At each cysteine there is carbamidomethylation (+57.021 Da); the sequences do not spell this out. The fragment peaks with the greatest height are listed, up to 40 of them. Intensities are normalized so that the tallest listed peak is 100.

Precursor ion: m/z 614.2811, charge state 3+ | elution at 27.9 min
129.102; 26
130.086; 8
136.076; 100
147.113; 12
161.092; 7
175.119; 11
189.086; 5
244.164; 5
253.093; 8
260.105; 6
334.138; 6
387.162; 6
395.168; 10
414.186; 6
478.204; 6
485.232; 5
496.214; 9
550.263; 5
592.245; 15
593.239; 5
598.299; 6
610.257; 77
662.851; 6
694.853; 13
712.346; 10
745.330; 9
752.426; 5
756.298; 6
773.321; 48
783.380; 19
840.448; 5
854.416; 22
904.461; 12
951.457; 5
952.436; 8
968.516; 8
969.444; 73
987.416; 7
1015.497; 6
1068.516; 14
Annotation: 147.113 (y1 +K), 598.299 (y4 +CYK), 712.346 (y5 +N), 783.380 (y6 +A), 854.416 (y7 +A), 969.444 (y8 +D), 485.232 (y8²⁺), 1068.516 (y9 +V), 253.093 (b2 +HD), 395.168 (b4 +AA), 496.214 (b5 +T), 610.257 (b6 +N), 773.321 (b7 +Y), 387.162 (b7²⁺), 987.416 (b9 +VD), 129.102 (y1-H2O), 130.086 (y1-NH3), 478.204 (b5-H2O), 592.245 (b6-H2O), 756.298 (b7-NH3), 745.330 (a7), 136.076 (Imm-Y)
Leading candidate: HDAATNYVDAANCYKK
Confidence: high
Modifications: only the fixed ones; Theoretical neutral mass: 1839.8210 Da; Precursor mass error: +0.3 ppm; Cleavages seen: 11 of 15; Source protein: Soluble NSF attachment protein (A0A7M7QDW3); Location: 76-91; Species: Nasonia vitripennis; Precursor neutral mass: 1839.821 Da; Stretches of unproven order: H1-D2, C13-K15

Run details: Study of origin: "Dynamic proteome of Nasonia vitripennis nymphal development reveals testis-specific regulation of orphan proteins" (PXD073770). Sample origin: Nasonia vitripennis. Digestion enzyme: trypsin. Analysis was carried out on Q Exactive HF.